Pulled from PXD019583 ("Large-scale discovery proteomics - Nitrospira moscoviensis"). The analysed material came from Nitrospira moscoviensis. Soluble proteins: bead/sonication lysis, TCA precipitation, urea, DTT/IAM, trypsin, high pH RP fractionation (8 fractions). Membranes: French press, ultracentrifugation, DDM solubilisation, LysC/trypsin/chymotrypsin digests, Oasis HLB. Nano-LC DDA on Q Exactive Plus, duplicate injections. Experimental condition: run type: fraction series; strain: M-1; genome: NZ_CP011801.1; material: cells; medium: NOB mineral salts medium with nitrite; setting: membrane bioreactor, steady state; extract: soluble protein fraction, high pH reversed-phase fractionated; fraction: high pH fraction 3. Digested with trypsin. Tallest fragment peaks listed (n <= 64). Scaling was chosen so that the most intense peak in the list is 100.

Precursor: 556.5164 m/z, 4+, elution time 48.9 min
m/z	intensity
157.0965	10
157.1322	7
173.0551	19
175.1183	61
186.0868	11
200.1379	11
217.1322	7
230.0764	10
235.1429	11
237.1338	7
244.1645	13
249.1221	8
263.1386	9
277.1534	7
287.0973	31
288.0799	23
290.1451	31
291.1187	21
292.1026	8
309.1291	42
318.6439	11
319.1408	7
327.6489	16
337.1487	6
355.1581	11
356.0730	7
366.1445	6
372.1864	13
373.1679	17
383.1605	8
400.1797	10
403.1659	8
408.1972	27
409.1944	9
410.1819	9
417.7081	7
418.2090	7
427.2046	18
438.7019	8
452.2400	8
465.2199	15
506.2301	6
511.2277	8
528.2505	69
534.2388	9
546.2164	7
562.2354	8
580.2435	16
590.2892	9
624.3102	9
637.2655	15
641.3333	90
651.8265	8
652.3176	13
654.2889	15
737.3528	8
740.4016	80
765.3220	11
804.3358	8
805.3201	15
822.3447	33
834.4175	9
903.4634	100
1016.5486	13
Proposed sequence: GNHVGDGQGVGDNIYVITHDR
Probability correct: 0.55
Competing matches: GNHVGDGQGVGNDIYVITHDR [0.35]
Neutral mass: 2222.036 Da
Explained peaks for the leading candidate: {"y1+": 175.1183, "y2+": 290.1451, "y3+": 427.2046, "y4+": 528.2505, "y5+": 641.3333, "y6+": 740.4016, "y7+": 903.4634, "y7++": 452.2400, "y8+": 1016.5486, "y11++": 651.8265, "b3+": 309.1291, "b4+": 408.1972, "b5+": 465.2199, "b6+": 580.2435, "b7+": 637.2655, "b8+": 765.3220, "b9+": 822.3447, "y3-H2O+": 409.1944, "y4-NH3+": 511.2277, "y5-NH3+": 624.3102, "b3-H2O+": 291.1187, "b3-NH3+": 292.1026, "b6-H2O+": 562.2354, "b9-H2O+": 804.3358, "b9-NH3+": 805.3201, "b9-NH3++": 403.1659, "int VG": 157.0965, "int GD": 173.0551, "int GQ": 186.0868, "int DN": 230.0764, "int YV-CO": 235.1429, "int HV": 237.1338, "int YV": 263.1386, "int IY": 277.1534, "int GDN": 287.0973, "int GDNI": 400.1797}